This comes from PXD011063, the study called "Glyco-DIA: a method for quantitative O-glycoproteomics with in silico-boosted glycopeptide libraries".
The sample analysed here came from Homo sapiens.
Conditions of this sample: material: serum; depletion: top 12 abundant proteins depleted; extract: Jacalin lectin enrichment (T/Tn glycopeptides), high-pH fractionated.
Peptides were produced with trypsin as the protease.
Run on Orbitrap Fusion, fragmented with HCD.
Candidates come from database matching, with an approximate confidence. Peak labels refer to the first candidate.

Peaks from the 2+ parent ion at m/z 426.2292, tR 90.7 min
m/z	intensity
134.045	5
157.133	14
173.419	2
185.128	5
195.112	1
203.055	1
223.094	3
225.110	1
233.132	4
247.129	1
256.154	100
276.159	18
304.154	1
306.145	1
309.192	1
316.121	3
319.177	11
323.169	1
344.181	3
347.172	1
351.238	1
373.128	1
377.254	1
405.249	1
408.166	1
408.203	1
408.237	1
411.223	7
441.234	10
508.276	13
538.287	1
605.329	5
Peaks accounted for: 134.045 -> y1+ +D, 247.129 -> y2+ +L, 344.181 -> y3+ +P, 441.234 -> y4+ +P, 538.287 -> y5+ +P, 185.128 -> b2+ +AI, 411.223 -> b4+ +EP, 508.276 -> b5+ +P, 605.329 -> b6+ +P, 157.133 -> a2+, 405.249 -> int PPPL
Proposed sequence: AIEPPPLD - firm
Theoretical neutral mass: 850.4436 Da
Matched intensity: 29%
Cleavages seen: 6 of 7
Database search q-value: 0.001
Protein: ATP-dependent RNA helicase A (DHX9, Q08211)
Location: 820-827
Observed mass: 850.444 Da
Peptide ends: one end was not made by the enzyme